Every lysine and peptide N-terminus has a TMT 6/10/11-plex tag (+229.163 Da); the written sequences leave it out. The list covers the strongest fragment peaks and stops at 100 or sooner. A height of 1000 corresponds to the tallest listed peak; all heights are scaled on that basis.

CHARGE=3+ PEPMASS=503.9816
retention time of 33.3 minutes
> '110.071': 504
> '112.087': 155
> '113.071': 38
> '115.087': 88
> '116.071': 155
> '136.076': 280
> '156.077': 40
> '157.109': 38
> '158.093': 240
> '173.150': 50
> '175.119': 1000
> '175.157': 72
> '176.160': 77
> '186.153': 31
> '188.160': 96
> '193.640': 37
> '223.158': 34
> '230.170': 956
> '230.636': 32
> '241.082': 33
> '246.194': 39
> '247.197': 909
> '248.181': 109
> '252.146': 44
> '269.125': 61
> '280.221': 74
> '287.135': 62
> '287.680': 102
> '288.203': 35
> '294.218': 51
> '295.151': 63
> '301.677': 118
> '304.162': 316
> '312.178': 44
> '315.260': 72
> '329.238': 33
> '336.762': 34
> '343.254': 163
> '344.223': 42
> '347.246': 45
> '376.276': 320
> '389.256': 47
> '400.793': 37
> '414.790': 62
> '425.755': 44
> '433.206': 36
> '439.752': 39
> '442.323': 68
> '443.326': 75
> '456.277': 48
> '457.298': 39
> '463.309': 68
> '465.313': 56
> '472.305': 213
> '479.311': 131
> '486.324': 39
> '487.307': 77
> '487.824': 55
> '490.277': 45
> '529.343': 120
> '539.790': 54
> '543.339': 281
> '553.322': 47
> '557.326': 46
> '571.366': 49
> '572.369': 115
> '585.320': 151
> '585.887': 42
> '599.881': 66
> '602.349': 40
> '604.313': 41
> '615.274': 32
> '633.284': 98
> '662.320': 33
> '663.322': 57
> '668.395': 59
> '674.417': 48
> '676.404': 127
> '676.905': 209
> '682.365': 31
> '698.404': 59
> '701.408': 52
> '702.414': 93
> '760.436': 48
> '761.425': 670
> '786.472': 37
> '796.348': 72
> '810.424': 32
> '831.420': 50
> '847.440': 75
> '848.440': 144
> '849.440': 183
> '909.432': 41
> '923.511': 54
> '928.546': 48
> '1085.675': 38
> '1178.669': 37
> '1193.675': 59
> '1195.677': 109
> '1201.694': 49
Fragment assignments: y_1 +R (175.119), y_2 +H (312.178), y_4 +QI (553.322), y_5 +E (682.365), y_6 +Q (810.424), y_7 +L (923.511), b_1++ +K (294.218), b_3++ +LQ (414.790), b_4++ +E (479.311), b_5 +Q (1085.675), b_5++ (543.339), b_6++ +I (599.881), y_1-H2O (157.109), y_1-NH3 (158.093), y_2-NH3 (295.151), imm H (110.071), imm R-NH3 (112.087), whole tag (230.170)
Proposed peptides:
  KLQEQIHR (prob. 0.99)
Modified residues: only the fixed ones
Calculated monoisotopic mass: 1508.9193 Da
Mass error: +2.4 ppm
Bond coverage: 7 of 7
Organism: Homo sapiens
Neutral mass: 1508.923 Da
Order not shown by the fragments: none

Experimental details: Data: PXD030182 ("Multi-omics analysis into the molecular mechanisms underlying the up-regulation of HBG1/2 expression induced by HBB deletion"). The sample originates from Homo sapiens. Experimental condition: strain: HUDEP2; material: cells; mixed conditions: wild type and HBB knockout. Protease used: trypsin. Precursors were fragmented using HCD; instrument: LTQ Orbitrap.